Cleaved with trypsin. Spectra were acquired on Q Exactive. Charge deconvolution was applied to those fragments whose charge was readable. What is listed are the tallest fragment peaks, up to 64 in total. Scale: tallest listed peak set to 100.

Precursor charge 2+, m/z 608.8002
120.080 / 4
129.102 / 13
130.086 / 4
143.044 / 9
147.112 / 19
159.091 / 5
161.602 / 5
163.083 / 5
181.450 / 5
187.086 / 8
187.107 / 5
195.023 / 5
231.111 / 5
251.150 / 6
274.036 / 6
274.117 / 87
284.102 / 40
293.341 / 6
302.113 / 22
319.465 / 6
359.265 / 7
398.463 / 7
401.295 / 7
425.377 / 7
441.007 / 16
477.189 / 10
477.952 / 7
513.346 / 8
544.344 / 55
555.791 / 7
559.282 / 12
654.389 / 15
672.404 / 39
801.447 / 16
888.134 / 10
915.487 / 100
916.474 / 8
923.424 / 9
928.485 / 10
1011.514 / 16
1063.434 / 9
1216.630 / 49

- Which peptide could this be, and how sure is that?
  DWNEQGQVLK, 0.99

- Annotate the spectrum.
  147.112 = y1, 359.265 = y3, 544.344 = y5, 672.404 = y6, 801.447 = y7, 915.487 = y8, 302.113 = b2, 129.102 = y1-H2O, 130.086 = y1-NH3, 284.102 = b2-H2O, 274.117 = a2, 159.091 = W immonium

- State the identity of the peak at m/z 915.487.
  The peak at m/z 915.487 is assigned to y8, which represents the last 8 residues (NEQGQVLK), charge 1+.

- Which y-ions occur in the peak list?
  y1, y3, y5, y6, y7 and y8.